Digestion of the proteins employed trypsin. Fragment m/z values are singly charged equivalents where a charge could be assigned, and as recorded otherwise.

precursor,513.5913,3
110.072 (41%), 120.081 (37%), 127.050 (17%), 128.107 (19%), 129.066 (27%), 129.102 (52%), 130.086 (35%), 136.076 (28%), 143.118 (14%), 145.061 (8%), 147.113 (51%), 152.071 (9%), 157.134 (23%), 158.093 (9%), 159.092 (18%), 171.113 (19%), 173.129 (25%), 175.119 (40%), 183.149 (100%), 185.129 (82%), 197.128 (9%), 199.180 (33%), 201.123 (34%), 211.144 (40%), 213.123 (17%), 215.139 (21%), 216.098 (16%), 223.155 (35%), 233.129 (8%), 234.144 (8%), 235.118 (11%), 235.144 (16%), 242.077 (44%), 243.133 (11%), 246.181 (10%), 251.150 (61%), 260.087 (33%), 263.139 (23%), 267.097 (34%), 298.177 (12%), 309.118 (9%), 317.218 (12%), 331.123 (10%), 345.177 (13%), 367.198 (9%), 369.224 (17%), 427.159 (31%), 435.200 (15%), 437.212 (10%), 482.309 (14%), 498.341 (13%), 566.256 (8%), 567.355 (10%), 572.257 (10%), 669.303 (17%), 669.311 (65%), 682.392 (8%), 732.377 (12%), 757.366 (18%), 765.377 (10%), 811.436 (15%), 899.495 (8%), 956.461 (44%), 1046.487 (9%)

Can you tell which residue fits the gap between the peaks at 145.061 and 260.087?
For a gap of 115.026, the match is aspartate (D), with residue mass 115.027.

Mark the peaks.
147.113 [y1] | 435.200 [y3] | 572.257 [y4] | 669.311 [y5] | 956.461 [y8] | 145.061 [b2] | 260.087 [b3] | 757.366 [b8] | 129.102 [y1-H2O] | 130.086 [y1-NH3] | 765.377 [y6-NH3] | 732.377 [y13-H2O(2+)] | 127.050 [b2-H2O] | 242.077 [b3-H2O] | 298.177 [int(PIS)] | 110.072 [immonium H]

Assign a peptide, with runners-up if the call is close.
  GSDIPISSLPHC(cam)QK, probability 99%